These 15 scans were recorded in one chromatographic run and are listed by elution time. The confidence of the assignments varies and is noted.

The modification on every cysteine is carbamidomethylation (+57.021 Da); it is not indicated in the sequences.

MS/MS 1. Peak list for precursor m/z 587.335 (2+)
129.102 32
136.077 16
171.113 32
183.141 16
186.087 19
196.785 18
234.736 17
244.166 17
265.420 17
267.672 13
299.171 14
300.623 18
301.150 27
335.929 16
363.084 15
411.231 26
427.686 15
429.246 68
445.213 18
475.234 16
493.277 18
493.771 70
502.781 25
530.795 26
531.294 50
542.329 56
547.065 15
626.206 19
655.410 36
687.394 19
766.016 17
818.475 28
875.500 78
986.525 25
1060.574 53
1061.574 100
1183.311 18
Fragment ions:
  301.150 y3 +D[Dehydrated]GK
  429.246 y4 +K
  542.329 y5 +I
  655.410 y6 +L
  818.475 y7 +Y
  875.500 y8 +G
  1060.574 y10 +GQ
  530.795 y10^2+
  171.113 b2 +IG
  299.171 b3 +Q
  129.102 y1-H2O
  411.231 y4-H2O
  986.525 y9-NH3
  493.277 y9-H2O^2+
  493.771 y9-NH3^2+
  186.087 internal GQ
  136.077 immonium Y
Candidates:
1) IGQGYLIKD[Dehydrated]GK [80%]

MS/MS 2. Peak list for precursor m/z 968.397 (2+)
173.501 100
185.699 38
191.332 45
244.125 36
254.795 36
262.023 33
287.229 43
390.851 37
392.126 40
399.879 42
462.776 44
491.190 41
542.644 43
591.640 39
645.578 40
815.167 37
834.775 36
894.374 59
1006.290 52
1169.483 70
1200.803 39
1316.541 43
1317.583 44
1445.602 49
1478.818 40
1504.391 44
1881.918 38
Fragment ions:
  894.374 y9
  1169.483 y12 +STS
  1316.541 y13 +F
  1445.602 y14 +E
  392.126 b4
  491.190 b5 +V
Candidates:
1) SCSGVEFSTSGSSNTDT[Formyl]GK [10%]
2) SCSGVEFSTSGSSNT[Formyl]DTGK [10%]
3) SCSGVEFSTSGSS[Formyl]NTDTGK [10%]
4) SCSGVEFSTSGS[Formyl]SNTDTGK [10%]
The doubt is over which residue is modified.

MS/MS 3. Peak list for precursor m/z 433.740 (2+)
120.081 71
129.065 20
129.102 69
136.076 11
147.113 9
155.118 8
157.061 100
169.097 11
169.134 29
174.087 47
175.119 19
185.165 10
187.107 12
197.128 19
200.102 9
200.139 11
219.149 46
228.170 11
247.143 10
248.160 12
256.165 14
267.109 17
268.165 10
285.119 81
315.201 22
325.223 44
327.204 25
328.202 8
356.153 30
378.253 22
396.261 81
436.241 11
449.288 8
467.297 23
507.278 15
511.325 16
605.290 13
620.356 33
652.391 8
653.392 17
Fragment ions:
  187.107 y2 +AP
  315.201 y3 +K
  511.325 y5 +PV
  256.165 y5^2+
  157.061 b2 +[Formyl]-GA
  285.119 b3 +Q
  356.153 b4 +A
  169.097 y2-H2O
  396.261 y4-H2O
  267.109 b3-H2O
  129.065 a2
  268.165 internal APV
  325.223 internal PVK
Candidates:
1) [Formyl]-GAQAPVKAP [90%]

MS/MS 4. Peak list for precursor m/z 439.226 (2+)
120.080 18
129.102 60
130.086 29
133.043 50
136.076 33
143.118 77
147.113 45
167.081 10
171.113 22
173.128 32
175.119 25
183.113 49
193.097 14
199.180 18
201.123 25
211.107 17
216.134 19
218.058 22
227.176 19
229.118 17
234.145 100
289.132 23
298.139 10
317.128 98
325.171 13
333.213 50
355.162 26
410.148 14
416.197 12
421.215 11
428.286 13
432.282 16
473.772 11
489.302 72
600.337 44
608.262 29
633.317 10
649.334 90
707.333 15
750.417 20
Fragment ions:
  147.113 y1 +K
  234.145 y2 +S
  333.213 y3 +V
  432.282 y4 +V
  489.302 y5 +G
  649.334 y6 +C
  325.171 y6^2+
  229.118 b2 +[Formyl]-TV
  129.102 y1-H2O
  130.086 y1-NH3
  216.134 y2-H2O
  211.107 b2-H2O
  201.123 a2
  317.128 internal VCG
  416.197 internal VCGV
  133.043 immonium C(cam)
Candidates:
1) [Formyl]-TVCGVVSK [80%]
2) T[Formyl]VCGVVSK [5%]
The doubt is over which residue is modified.

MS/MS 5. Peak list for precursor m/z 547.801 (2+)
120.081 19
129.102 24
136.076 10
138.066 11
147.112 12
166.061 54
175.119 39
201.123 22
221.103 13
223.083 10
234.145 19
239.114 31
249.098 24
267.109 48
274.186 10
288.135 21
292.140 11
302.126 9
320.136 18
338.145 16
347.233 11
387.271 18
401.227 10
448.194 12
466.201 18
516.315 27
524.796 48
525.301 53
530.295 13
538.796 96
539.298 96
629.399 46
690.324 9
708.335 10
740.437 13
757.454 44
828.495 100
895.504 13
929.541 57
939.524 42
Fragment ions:
  175.119 y1 +R
  274.186 y2 +V
  387.271 y3 +I
  516.315 y4 +E
  629.399 y5 +I
  757.454 y6 +Q
  828.495 y7 +A
  929.541 y8 +T
  166.061 b1 +[Formyl]-H
  267.109 b2 +T
  338.145 b3 +A
  466.201 b4 +Q
  708.335 b6 +IE
  740.437 y6-NH3
  249.098 b2-H2O
  320.136 b3-H2O
  448.194 b4-H2O
  690.324 b6-H2O
  138.066 a1
  239.114 a2
  538.796 parent-H2O^2+
  539.298 parent-H2O^2+ isotope
Candidates:
1) [Formyl]-HTAQIEIVR [90%]

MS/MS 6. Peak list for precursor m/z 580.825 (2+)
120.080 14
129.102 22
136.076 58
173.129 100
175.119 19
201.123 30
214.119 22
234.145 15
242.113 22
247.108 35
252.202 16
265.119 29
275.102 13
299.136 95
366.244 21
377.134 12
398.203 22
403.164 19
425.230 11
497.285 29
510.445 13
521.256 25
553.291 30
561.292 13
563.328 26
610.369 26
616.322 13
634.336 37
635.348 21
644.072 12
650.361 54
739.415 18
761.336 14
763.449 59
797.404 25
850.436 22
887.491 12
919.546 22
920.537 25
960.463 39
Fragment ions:
  563.328 y4
  650.361 y5 +S
  763.449 y6 +I
  919.546 y8 +GV
  242.113 b2 +[Formyl]-NV
  299.136 b3 +G
  398.203 b4 +V
  129.102 y1-H2O
  214.119 a2
  136.076 immonium Y
Candidates:
1) [Formyl]-NVGVISPYRK [80%]

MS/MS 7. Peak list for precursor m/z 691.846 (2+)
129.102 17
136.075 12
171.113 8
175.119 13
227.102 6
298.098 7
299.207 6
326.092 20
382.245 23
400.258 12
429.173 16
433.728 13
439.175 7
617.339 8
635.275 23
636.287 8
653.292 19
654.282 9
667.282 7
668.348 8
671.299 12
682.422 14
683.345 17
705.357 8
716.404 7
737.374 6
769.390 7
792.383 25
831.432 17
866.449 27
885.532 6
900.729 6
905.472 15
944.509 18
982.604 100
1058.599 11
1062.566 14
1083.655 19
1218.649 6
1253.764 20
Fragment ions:
  175.119 y1 +R
  617.339 y6
  716.404 y7 +V
  831.432 y8 +D
  944.509 y9 +L
  326.092 b2 +[Formyl]-HC
  439.175 b3 +I
  667.282 b5 +LD
  298.098 a2
Candidates:
1) [Formyl]-HCILDVSANAVR [85%]

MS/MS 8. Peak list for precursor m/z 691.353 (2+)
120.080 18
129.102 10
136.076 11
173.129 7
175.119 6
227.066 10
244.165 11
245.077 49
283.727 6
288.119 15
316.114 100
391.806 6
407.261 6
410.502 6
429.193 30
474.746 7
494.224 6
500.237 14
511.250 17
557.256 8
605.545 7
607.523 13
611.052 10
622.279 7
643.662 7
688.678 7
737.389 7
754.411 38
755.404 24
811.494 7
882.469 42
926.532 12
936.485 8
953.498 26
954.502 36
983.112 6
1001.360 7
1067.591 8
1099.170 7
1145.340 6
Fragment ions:
  244.165 y2 +PK
  754.411 y7
  882.469 y9 +GA
  953.498 y10 +A
  245.077 b2 +[Formyl]-SE
  316.114 b3 +A
  500.237 b5 +LA
  557.256 b6 +G
  129.102 y1-H2O
  737.389 y7-NH3
  936.485 y10-NH3
  227.066 b2-H2O
  288.119 a3
  511.250 internal PLDNA
Candidates:
1) [Formyl]-SEALAGAPLDNAPK [85%]

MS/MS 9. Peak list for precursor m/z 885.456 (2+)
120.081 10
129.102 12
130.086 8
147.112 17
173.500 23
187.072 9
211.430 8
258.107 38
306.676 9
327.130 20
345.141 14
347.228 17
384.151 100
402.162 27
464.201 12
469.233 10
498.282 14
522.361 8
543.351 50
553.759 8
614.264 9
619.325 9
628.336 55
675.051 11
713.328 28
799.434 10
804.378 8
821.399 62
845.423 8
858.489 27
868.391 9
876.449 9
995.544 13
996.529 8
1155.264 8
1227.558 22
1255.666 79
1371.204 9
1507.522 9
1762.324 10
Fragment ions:
  147.112 y1 +K
  347.228 y3 +SL
  543.351 y5 +PV
  858.489 y8 +SEV
  995.544 y9 +H
  498.282 y9^2+
  1255.666 y11 +PY
  628.336 y11^2+
  187.072 b2 +[Formyl]-SA
  258.107 b3 +A
  345.141 b4 +S
  402.162 b5 +G
  1227.558 b12
  129.102 y1-H2O
  130.086 y1-NH3
  619.325 y11-H2O^2+
  327.130 b4-H2O
  384.151 b5-H2O
  876.449 parent-H2O^2+
  713.328 internal PYHSEV
Candidates:
1) [Formyl]-SAASGIPYHSEVPVSLK [85%]

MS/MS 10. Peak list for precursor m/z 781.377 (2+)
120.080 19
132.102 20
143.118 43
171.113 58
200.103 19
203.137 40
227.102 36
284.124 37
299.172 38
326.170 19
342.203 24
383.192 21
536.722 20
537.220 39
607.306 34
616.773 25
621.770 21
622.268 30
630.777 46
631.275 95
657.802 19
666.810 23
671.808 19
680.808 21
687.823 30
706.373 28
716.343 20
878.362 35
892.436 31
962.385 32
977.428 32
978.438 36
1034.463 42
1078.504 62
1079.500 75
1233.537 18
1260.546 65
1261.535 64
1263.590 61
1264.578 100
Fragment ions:
  132.102 y1 +L
  203.137 y2 +A
  607.306 y6
  706.373 y7 +V
  892.436 y9 +GE
  1078.504 y11 +GE
  1263.590 y13 +GQ
  171.113 b2 +VA
  299.172 b3 +Q
  1260.546 b13
  143.118 a2
  383.192 internal EVGP
  1079.500 y11 isotope
Candidates:
1) VAQGQGEGEVGPEVAL + a sodium ion in place of a proton (+21.982 Da) (site open) [90%]

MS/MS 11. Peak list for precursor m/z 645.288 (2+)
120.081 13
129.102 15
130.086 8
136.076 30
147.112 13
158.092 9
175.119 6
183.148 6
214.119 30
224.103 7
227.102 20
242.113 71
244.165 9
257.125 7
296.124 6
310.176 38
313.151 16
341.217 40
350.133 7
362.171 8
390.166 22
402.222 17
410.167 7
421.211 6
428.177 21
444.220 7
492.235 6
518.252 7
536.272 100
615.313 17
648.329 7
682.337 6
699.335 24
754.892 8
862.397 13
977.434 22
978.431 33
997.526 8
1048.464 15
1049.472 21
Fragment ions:
  147.112 y1 +K
  310.176 y2 +Y
  536.272 y4 +PE
  699.335 y5 +Y
  862.397 y6 +Y
  1048.464 y8 +AD
  242.113 b2 +[Formyl]-NV
  313.151 b3 +A
  428.177 b4 +D
  129.102 y1-H2O
  130.086 y1-NH3
  421.211 y3-H2O
  224.103 b2-H2O
  296.124 b3-NH3
  410.167 b4-H2O
  214.119 a2
  227.102 internal PE
  350.133 internal ADY
  390.166 internal YPE
  136.076 immonium Y
Candidates:
1) [Formyl]-NVADYYPEYK [85%]

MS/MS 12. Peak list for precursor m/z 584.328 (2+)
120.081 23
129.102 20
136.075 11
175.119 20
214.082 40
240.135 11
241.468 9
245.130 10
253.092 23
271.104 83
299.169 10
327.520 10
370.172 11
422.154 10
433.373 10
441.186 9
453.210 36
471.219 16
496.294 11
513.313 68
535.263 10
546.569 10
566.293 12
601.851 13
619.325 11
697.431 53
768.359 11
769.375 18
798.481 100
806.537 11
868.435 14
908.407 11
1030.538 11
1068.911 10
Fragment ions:
  175.119 y1 +R
  513.313 y4 +PLQ
  697.431 y6 +LA
  798.481 y7 +T
  214.082 b2 +[Formyl]-NA
  271.104 b3 +G
  370.172 b4 +V
  471.219 b5 +T
  253.092 b3-H2O
  453.210 b5-H2O
  566.293 b6-H2O
Candidates:
1) [Formyl]-NAGVTLAPLQR [90%]

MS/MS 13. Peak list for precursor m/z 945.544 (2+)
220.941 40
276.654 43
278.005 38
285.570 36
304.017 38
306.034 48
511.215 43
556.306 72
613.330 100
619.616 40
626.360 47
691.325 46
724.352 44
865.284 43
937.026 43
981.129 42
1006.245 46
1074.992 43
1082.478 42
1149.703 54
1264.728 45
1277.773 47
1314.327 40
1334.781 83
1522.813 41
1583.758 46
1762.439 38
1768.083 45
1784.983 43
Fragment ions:
  556.306 y6
  613.330 y7 +G
  1264.728 y13
  626.360 b5
  1149.703 b10
  1277.773 b11 +Q
  1334.781 b12 +G
  724.352 y8-NH3
  937.026 parent-NH3^2+
Candidates:
1) [Formyl]-TVLQRPLSLIQGPPGTGK [35%]

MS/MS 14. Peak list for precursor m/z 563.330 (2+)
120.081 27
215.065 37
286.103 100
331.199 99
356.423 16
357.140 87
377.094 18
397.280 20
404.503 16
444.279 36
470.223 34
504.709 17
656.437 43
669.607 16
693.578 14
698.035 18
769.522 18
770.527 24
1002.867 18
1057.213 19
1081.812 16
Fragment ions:
  331.199 y3 +PSK
  444.279 y4 +L
  656.437 y6 +LV
  769.522 y7 +I
  215.065 b2 +[Formyl]-DA
  286.103 b3 +A
  357.140 b4 +A
  470.223 b5 +I
  397.280 internal AILV
Candidates:
1) [Formyl]-DAAAILVLPSK [90%]

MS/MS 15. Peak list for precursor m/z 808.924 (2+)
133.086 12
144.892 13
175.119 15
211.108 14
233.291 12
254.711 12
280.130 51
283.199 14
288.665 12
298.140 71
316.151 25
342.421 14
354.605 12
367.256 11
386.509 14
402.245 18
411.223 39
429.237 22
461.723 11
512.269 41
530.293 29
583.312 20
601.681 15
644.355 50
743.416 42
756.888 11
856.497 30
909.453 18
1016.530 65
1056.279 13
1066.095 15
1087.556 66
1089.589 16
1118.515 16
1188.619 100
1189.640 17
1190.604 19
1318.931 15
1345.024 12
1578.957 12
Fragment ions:
  175.119 y1 +R
  402.245 y3 +NL
  644.355 y5 +NQ
  743.416 y6 +V
  856.497 y7 +L
  1016.530 y8 +C
  1188.619 y10 +TA
  316.151 b3 +[Formyl]-VTS
  429.237 b4 +L
  1087.556 b10
  211.108 b2-H2O
  298.140 b3-H2O
  411.223 b4-H2O
  512.269 b5-H2O
  583.312 b6-H2O
Candidates:
1) [Formyl]-VTSLTACLVNQNLR [90%]

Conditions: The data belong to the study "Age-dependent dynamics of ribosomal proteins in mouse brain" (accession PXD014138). The biological source of the sample is Mus musculus. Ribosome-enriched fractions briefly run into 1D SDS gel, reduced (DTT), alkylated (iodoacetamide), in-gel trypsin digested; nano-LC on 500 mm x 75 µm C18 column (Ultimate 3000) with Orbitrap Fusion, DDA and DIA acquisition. Conditions of this sample: strain: CD-1 IGS. The enzyme used for digestion was trypsin. MS/MS acquired on Orbitrap Fusion.